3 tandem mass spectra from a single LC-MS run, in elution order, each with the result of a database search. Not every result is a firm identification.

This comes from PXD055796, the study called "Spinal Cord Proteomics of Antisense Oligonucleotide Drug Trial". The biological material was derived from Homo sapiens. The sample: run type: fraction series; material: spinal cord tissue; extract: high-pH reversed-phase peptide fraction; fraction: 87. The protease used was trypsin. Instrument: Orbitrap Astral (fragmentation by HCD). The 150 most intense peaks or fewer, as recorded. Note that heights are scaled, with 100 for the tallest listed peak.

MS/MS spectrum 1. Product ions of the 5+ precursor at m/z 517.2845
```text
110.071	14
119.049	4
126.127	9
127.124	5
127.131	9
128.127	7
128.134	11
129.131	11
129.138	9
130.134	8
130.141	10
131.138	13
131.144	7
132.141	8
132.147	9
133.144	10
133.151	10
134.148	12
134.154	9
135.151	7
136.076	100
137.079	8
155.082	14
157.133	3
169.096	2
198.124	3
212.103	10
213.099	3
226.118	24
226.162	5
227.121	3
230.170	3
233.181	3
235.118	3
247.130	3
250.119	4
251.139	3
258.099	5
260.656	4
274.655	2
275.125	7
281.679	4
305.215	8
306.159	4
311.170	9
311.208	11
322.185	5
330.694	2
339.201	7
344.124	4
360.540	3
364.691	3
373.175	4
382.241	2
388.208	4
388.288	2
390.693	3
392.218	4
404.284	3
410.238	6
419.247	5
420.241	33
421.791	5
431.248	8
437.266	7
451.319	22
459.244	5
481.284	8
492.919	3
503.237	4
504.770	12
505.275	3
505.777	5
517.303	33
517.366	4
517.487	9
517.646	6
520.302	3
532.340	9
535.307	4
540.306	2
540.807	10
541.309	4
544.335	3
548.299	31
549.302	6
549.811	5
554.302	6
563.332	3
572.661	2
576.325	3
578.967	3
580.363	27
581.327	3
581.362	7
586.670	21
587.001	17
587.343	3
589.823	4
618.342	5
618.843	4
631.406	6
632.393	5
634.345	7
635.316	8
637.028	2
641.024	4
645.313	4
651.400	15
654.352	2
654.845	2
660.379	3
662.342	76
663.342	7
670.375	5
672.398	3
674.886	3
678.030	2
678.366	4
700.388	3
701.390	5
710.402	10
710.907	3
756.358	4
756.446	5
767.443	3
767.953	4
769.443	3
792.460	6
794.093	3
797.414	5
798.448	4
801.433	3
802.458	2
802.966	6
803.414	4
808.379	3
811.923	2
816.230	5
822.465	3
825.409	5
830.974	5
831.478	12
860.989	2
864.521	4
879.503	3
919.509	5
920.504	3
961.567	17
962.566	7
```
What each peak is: 451.32: y1 +K[TMTpro], 226.16: y1++, 580.36: y2 +E, 651.40: y3 +A, 961.57: y6 +PNV, 481.28: y6++, 549.81: y7++ +H, 618.34: y8++ +H, 674.89: y9++ +I, 710.40: y10++ +A, 802.46: y12++ +AI, 535.31: y12+++, 830.97: y13++ +G, 879.50: y14++ +P, 586.67: y14+++, 641.02: y15+++ +Y, 420.24: b1 +[TMTpro]-D, 548.30: b2 +Q, 662.34: b3 +N, 825.41: b4 +Y, 563.33: y2-NH3, 281.68: y2-H2O++, 540.81: y7-H2O++, 822.47: y13-NH3++, 645.31: b3-NH3, 808.38: b4-NH3, 520.30: a2, 634.35: a3, 797.41: a4, 155.08: internal-PG, 212.10: internal-PN, 226.12: internal-PGA, 235.12: internal-HP, 247.13: internal-HH-CO, 275.13: internal-HH, 311.17: internal-PNV, 322.19: internal-AIH, 339.20: internal-PGAI, 388.21: internal-IHH, 410.24: internal-PGAIA, 459.24: internal-AIHH, 110.07: imm. H, 136.08: imm. Y, 305.22: tag ion, 126.13: reporter ion, 127.12: reporter ion, 127.13: reporter ion, 128.13: reporter ion, 128.13: reporter ion, 129.13: reporter ion, 129.14: reporter ion, 130.13: reporter ion, 130.14: reporter ion, 131.14: reporter ion, 131.14: reporter ion, 132.14: reporter ion, 132.15: reporter ion, 133.14: reporter ion, 133.15: reporter ion, 134.15: reporter ion, 134.15: reporter ion, 135.15: reporter ion, 137.08: imm. Y iso1, 227.12: internal-PGA iso1, 541.31: y7-H2O++ iso1, 549.30: b2 iso1, 581.36: y2 iso1, 587.00: y14+++ iso1, 618.84: y8++ iso1, 663.34: b3 iso1, 710.91: y10++ iso1, 962.57: y6 iso1
Ranked matches: {"[TMTpro]-DQNYPGAIAIHHPNVAEK[TMTpro]": "secure"}
Bonds covered: 14 of 17
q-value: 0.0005
Organism: Achromobacter lyticus
Residues whose order the peaks leave open: A7-I8, P13-V15

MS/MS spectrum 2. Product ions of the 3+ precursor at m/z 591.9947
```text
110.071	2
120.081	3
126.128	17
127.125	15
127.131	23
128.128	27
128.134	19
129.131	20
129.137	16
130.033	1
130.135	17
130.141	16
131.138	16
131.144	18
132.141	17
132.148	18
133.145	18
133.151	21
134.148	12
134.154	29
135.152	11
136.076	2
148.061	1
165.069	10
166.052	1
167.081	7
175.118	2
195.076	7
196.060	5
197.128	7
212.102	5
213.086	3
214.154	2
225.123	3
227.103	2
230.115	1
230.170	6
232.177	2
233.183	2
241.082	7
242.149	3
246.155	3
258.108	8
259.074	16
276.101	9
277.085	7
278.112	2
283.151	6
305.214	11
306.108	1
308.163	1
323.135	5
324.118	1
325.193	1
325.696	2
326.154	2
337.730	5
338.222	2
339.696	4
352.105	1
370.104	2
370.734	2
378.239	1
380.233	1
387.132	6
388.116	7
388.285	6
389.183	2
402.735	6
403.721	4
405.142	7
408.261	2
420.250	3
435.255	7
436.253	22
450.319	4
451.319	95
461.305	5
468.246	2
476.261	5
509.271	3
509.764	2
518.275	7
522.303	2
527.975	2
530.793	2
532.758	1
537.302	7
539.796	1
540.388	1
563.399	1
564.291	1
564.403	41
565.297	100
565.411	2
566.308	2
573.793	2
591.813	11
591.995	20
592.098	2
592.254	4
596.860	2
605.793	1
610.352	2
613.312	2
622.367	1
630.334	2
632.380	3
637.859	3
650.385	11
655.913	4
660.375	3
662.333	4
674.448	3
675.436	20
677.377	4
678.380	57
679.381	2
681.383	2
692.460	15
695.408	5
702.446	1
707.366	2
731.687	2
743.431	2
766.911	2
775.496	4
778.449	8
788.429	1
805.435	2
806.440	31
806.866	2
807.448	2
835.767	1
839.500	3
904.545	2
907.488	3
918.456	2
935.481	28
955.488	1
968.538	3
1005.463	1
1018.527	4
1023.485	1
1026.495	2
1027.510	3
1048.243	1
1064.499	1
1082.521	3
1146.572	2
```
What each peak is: 451.32: y1 +K[TMTpro], 564.40: y2 +L, 692.46: y3 +Q, 839.50: y4 +M[Oxidation], 420.25: y4++, 968.54: y5 +E, 436.25: b1 +[TMTpro]-M, 565.30: b2 +E, 678.38: b3 +L, 806.44: b4 +Q, 935.48: b5 +E, 1082.52: b6 +M[Oxidation], 674.45: y3-H2O, 675.44: y3-NH3, 338.22: y3-NH3++, 775.50: y4-CH4SO, 904.55: y5-CH4SO, 476.26: y5-NH3++, 539.80: y6-H2O++, 660.38: b3-H2O, 788.43: b4-H2O, 918.46: b5-NH3, 1064.50: b6-H2O, 1146.57: b7-CH4SO, 408.26: a1, 537.30: a2, 650.39: a3, 778.45: a4, 907.49: a5, 592.00: prec+++, 214.15: internal-LQ-CO, 230.12: internal-QE-CO, 242.15: internal-LQ, 258.11: internal-QE, 259.07: internal-EM[Oxidation]-H2O, 276.10: internal-M[Oxidation]Q, 277.09: internal-EM[Oxidation], 387.13: internal-QEM[Oxidation]-H2O, 389.18: internal-M[Oxidation]QL, 405.14: internal-QEM[Oxidation], 305.21: tag ion, 126.13: reporter ion, 127.13: reporter ion, 127.13: reporter ion, 128.13: reporter ion, 128.13: reporter ion, 129.13: reporter ion, 129.14: reporter ion, 130.14: reporter ion, 130.14: reporter ion, 131.14: reporter ion, 131.14: reporter ion, 132.14: reporter ion, 132.15: reporter ion, 133.15: reporter ion, 133.15: reporter ion, 134.15: reporter ion, 134.15: reporter ion, 135.15: reporter ion, 565.41: y2 iso1, 679.38: b3 iso1, 807.45: b4 iso1
Ranked matches: {"[TMTpro]-MELQEM[Oxidation]QLK[TMTpro]": "uncertain", "[TMTpro]-MEIQEM[Oxidation]QLK[TMTpro]": "uncertain"}

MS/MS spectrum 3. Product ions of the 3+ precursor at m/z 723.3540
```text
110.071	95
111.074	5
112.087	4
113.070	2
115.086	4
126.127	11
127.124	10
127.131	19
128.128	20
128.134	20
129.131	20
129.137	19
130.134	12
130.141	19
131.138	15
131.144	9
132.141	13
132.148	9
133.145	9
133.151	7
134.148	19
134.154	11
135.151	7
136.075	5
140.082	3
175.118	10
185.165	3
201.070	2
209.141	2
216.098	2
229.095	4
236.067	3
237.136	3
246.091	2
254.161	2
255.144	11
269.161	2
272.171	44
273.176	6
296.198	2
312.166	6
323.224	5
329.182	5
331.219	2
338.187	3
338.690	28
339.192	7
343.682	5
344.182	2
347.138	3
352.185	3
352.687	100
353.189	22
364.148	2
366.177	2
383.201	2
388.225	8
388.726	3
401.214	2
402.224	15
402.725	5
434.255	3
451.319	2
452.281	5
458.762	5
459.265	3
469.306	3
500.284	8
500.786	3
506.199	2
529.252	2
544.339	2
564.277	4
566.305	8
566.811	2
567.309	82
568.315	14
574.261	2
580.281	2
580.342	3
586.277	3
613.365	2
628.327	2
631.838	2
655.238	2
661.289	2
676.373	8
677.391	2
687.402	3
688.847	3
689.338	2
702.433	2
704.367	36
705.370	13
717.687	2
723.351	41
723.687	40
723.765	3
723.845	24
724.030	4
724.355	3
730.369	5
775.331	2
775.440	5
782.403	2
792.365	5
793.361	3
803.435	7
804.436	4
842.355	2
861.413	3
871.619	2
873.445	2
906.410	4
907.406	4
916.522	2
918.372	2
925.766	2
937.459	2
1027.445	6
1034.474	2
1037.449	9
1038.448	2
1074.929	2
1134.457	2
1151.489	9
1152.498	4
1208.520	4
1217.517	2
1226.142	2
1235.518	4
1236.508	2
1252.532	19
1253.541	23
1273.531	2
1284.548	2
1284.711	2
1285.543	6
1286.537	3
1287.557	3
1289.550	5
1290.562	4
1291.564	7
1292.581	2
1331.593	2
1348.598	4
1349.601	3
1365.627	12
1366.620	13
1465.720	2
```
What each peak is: 175.12: y1 +R, 272.17: y2 +P, 401.21: y3 +E, 564.28: y4 +Y, 792.37: y6 +NN, 906.41: y7 +N, 1037.45: y8 +M, 1151.49: y9 +N, 1252.53: y10 +T, 1365.63: y11 +I, 452.28: b1 +[TMTpro]-F, 567.31: b2 +D, 704.37: b3 +H, 352.69: b3++, 803.44: b4 +V, 402.22: b4++, 916.52: b5 +I, 458.76: b5++, 566.31: b7++ +TN, 631.84: b8++ +M, 688.85: b9++ +N, 254.16: y2-H2O, 255.14: y2-NH3, 383.20: y3-H2O, 661.29: y5-NH3, 775.33: y6-NH3, 1134.46: y9-NH3, 1235.52: y10-NH3, 1348.60: y11-NH3, 343.68: b3-H2O++, 500.28: b6-H2O++, 676.37: a3, 775.44: a4, 717.69: prec-NH3+++, 723.35: prec+++, 209.14: internal-HV-CO, 216.10: internal-TN, 237.14: internal-HV, 246.09: internal-NM, 329.18: internal-ITN, 347.14: internal-TNM, 506.20: internal-NNNY, 110.07: imm. H, 112.09: imm. R-NH3, 136.08: imm. Y, 126.13: reporter ion, 127.12: reporter ion, 127.13: reporter ion, 128.13: reporter ion, 128.13: reporter ion, 129.13: reporter ion, 129.14: reporter ion, 130.13: reporter ion, 130.14: reporter ion, 131.14: reporter ion, 131.14: reporter ion, 132.14: reporter ion, 132.15: reporter ion, 133.15: reporter ion, 133.15: reporter ion, 134.15: reporter ion, 134.15: reporter ion, 135.15: reporter ion, 111.07: imm. H iso1, 273.18: y2 iso1, 344.18: b3-H2O++ iso1, 353.19: b3++ iso1, 402.73: b4++ iso1, 459.27: b5++ iso1, 500.79: b6-H2O++ iso1, 566.81: b7++ iso1, 568.32: b2 iso1, 705.37: b3 iso1, 723.69: prec+++ iso1, 793.36: y6 iso1, 804.44: b4 iso1, 907.41: y7 iso1, 1038.45: y8 iso1, 1152.50: y9 iso1, 1253.54: y10 iso1, 1349.60: y11-NH3 iso1, 1366.62: y11 iso1
Ranked matches: {"[TMTpro]-FDHVITNMNNNYEPR": "secure"}
Bonds covered: 13 of 14
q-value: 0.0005
Organism: Homo sapiens
Residues whose order the peaks leave open: none